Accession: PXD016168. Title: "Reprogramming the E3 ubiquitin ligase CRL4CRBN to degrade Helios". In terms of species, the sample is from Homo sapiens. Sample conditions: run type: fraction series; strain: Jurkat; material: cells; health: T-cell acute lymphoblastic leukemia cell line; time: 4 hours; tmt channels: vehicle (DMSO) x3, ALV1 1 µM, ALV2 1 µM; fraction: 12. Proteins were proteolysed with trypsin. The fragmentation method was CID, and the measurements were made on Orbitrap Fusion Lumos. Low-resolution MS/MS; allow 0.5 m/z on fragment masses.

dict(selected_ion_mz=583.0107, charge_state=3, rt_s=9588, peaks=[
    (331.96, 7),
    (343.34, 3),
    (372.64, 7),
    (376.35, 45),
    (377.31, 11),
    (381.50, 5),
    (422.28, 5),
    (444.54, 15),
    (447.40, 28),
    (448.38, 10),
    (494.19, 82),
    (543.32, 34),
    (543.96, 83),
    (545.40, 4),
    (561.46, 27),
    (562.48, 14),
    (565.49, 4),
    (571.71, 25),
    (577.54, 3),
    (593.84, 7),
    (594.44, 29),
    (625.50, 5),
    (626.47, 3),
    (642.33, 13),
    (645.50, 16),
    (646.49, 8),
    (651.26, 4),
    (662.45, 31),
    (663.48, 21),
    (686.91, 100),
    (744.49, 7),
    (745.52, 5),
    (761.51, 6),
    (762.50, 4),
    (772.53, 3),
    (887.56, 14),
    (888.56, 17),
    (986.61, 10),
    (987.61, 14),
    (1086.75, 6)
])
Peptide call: (tmt)-IPNAFDVVTNAK(tmt)
Certainty: near certain, 99%
PTMs: a TMT 6/10/11-plex tag on the N-terminus and a TMT 6/10/11-plex tag on K12
Theoretical neutral mass: 1746.0082 Da
Mass error: +1.2 ppm
Bonds covered: 9 of 11
Protein: Mitogen-activated protein kinase 7 (MAPK7, Q13164)
Protein's organism: Homo sapiens
What each peak is: y4++ at 331.96, b1 at 343.34, y1 at 376.35, y1 M+1 at 377.31, y5++ at 381.50, b6++ at 444.54, y2 at 447.40, y2 M+1 at 448.38, b7++ at 494.19, b8++ or y3-H2O at 543.32, y3 at 561.46, b9++ at 593.84, b4 at 625.50, y10-H2O++ or y4-NH3 at 645.50, y4 at 662.45, y5 at 761.51, b5 at 772.53, b6 at 887.56, b7 at 986.61